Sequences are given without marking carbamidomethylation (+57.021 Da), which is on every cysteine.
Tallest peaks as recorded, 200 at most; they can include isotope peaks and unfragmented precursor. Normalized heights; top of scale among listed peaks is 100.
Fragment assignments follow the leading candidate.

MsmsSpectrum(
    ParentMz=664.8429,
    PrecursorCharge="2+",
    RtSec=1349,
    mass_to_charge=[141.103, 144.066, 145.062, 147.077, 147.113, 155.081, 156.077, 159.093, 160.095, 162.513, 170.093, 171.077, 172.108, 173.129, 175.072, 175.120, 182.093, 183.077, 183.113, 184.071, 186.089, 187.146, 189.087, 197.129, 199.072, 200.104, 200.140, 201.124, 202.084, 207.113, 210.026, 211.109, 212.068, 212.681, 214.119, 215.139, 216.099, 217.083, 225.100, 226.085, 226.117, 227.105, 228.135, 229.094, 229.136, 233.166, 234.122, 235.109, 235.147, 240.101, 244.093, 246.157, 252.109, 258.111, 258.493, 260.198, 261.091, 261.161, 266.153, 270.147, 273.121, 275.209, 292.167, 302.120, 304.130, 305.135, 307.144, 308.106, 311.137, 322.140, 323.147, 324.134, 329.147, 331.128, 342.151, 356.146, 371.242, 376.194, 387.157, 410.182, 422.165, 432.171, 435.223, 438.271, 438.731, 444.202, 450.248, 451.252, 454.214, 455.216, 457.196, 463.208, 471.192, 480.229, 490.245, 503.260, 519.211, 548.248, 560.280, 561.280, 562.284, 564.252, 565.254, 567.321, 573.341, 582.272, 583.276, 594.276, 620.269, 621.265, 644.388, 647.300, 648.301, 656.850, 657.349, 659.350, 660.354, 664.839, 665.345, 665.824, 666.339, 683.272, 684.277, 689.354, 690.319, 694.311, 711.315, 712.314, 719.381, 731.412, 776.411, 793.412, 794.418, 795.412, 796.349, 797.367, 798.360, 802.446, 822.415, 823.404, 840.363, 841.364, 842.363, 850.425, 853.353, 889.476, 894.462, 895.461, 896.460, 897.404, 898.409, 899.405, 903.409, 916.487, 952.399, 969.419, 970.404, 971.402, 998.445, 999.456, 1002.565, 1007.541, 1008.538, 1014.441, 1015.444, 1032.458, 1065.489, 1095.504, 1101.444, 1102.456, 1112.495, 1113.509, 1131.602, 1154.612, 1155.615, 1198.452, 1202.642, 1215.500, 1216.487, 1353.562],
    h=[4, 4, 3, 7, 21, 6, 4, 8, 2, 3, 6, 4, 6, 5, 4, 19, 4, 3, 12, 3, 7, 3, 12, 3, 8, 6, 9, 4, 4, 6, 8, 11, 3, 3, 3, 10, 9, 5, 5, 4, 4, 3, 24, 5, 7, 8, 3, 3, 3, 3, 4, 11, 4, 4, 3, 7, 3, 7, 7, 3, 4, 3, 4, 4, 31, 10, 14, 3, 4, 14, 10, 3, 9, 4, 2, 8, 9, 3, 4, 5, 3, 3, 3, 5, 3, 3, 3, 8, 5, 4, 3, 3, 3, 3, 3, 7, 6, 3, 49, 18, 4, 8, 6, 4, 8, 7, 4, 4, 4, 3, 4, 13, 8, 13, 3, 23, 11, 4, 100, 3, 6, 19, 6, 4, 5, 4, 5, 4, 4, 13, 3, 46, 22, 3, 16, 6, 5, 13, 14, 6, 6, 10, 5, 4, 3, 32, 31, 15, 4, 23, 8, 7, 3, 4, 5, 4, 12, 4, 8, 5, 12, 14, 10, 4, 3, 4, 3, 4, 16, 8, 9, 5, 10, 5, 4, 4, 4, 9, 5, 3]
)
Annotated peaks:
| m/z | ion |
|---|---|
| 147.113 | y1 +K |
| 275.209 | y2 +K |
| 438.271 | y3 +Y |
| 567.321 | y4 +E |
| 793.412 | y6 +PE |
| 894.462 | y7 +T |
| 1007.541 | y8 +L |
| 1154.612 | y9 +F |
| 175.072 | b2 +SS |
| 322.140 | b3 +F |
| 435.223 | b4 +L |
| 438.731 | y7-18^2 |
| 304.130 | b3-18 |
| 147.077 | a2 |
| 664.839 | prec^2 |
| 305.135 | b3-18 13C |
| 794.418 | y6 13C |
| 895.461 | y7 13C |
| 896.460 | y7 13C2 |
| 1008.538 | y8 13C |
| 1155.615 | y9 13C |
Plausible peptides:
#1 SSFLTPEEYKK (confidence 99%)
Calculated monoisotopic mass: 1327.6660 Da
Error: +4.0 ppm
Matched intensity: 18%
Cleavages seen: 8 of 10
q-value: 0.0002
Order not shown by the fragments: P6-E7

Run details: Sample conditions: organism: Plasmodium falciparum; strain: NF54; extract: streptavidin pull-down of biotinylated proteins; method: nanoLC-MS/MS Orbitrap Exploris 480 DDA positive mode. Digested with trypsin. MS2 fragmentation method: HCD.